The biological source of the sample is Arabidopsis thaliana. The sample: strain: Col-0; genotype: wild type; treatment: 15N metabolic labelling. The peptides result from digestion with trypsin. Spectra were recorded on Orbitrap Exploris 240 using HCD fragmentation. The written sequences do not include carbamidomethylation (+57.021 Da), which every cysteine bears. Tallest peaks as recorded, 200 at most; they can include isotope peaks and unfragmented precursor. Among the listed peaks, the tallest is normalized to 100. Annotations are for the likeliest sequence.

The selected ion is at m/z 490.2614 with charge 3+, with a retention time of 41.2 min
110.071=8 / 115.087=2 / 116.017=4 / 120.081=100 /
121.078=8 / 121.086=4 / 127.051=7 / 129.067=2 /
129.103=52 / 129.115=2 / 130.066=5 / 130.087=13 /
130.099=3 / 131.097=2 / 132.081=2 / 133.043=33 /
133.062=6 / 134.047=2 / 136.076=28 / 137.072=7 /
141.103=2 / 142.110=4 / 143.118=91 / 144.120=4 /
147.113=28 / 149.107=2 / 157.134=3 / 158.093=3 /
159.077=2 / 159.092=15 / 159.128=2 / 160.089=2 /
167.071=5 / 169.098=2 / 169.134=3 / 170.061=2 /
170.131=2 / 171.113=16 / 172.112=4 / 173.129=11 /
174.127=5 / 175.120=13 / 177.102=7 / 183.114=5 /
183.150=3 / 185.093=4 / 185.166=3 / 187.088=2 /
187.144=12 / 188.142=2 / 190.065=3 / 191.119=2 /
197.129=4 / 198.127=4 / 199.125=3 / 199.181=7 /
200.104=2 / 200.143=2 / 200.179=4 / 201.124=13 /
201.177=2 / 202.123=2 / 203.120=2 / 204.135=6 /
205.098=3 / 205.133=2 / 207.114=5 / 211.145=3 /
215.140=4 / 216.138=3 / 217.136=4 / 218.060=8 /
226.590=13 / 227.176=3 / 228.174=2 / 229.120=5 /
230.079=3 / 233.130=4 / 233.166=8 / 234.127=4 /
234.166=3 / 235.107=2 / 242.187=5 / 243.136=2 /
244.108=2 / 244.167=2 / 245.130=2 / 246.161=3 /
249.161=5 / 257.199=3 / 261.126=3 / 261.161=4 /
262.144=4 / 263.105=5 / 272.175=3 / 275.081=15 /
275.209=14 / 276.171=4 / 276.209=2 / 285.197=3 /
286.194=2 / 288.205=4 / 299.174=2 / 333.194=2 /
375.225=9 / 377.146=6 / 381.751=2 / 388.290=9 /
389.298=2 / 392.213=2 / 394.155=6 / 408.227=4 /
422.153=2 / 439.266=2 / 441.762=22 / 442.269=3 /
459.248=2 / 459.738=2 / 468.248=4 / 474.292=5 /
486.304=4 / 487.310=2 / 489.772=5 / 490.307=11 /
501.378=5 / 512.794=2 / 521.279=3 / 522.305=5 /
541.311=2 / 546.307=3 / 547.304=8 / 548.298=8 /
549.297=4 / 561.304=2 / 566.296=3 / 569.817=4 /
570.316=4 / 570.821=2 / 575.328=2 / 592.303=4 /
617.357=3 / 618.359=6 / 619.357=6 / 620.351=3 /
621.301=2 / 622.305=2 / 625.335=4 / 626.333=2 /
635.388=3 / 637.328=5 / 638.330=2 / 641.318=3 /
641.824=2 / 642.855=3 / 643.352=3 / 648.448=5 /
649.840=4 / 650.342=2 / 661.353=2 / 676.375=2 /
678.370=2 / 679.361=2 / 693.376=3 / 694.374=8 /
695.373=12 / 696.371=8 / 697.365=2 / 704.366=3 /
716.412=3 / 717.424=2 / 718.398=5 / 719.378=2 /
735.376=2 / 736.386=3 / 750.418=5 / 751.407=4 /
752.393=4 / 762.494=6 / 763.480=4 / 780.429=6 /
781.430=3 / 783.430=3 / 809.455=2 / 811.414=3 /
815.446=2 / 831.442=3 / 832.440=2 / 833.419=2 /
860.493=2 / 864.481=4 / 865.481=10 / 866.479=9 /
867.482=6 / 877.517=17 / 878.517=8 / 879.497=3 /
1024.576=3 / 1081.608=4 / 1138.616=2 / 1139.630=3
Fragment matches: Imm-F (120.081); Imm-F 13C (121.086); y1-H2O+ (129.103); y1-NH3+ (130.087); Imm-C(cam) (133.043); Imm-C(cam) 13C (134.047); a2+ (143.118); a2+ 13C (144.120); y1+ (147.113); b2+ (171.113); y2-H2O+ (257.199); internal CGG (275.081); y2+ (275.209); y2+ 13C (276.209); internal FN[Deamidated]N (377.146); y6++ (381.751); y3+ (388.290); internal CGGF (422.153); y7++ (439.266); y4+ (501.378); y8++ (512.794); y9++ (541.311); y10-NH3++ (561.304); y10++ (569.817); y10++ 13C (570.316); y10++ 13C2 (570.821); y11-NH3++ (641.318); y11-NH3++ 13C (641.824); y5+ (648.448); y11++ (649.840); y11++ 13C (650.342); y6+ (762.494); y7-NH3+ (860.493); y7+ (877.517); y7+ 13C (878.517); y9+ (1081.608)
Leading candidate: GLCGGFN[Deamidated]NFIIKK
Estimated probability: 60%
Other possibilities: GLCGGFNN[Deamidated]FIIKK - 40%
These differ only in where the modification sits.
Observed mass: 1467.762 Da